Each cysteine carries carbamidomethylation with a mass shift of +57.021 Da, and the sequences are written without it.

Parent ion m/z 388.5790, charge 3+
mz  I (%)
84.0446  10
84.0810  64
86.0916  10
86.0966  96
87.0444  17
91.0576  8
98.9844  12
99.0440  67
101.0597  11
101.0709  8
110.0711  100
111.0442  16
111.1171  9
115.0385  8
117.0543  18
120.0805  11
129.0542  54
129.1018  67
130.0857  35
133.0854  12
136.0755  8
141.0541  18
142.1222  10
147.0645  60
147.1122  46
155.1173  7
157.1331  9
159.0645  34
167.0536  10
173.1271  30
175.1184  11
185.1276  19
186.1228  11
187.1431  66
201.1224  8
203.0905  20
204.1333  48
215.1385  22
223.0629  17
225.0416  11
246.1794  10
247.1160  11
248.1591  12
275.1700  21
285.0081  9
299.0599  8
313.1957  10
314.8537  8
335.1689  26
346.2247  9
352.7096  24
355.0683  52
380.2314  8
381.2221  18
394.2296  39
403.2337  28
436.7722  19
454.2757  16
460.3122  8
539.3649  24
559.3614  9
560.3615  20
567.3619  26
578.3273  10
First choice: RPLSLHTLVK (confident)
Modified residues: none
Calculated mass: 1162.7186 Da
Error: -3.0 ppm
Bonds covered: 6 of 9
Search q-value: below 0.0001
Organism: Nitrospira moscoviensis
Precursor neutral mass: 1162.715 Da
What each peak is: 147.11 [y1], 246.18 [y2], 460.31 [y4], 454.28 [b4], 567.36 [b5], 352.71 [b6(2+)], 403.23 [b7(2+)], 129.10 [y1-18], 130.09 [y1-17], 175.12 [b3-18(2+)], 394.23 [b7-18(2+)], 539.36 [a5], 84.08 [imm(K-17)], 86.10 [imm(L/I)], 110.07 [imm(H)]

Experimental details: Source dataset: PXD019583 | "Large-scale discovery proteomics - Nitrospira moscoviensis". Origin (species): Nitrospira moscoviensis. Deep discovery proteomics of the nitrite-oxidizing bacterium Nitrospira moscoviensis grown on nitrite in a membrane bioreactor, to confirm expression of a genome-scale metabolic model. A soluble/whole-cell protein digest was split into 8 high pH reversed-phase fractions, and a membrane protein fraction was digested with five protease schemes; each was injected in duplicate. The sample: run type: fraction series; strain: M-1; genome: NZ_CP011801.1; material: cells; medium: NOB mineral salts medium with nitrite; setting: membrane bioreactor, steady state; extract: soluble protein fraction, high pH reversed-phase fractionated; fraction: high pH fraction 6. Enzyme used for proteolysis: trypsin. Spectra from Q Exactive.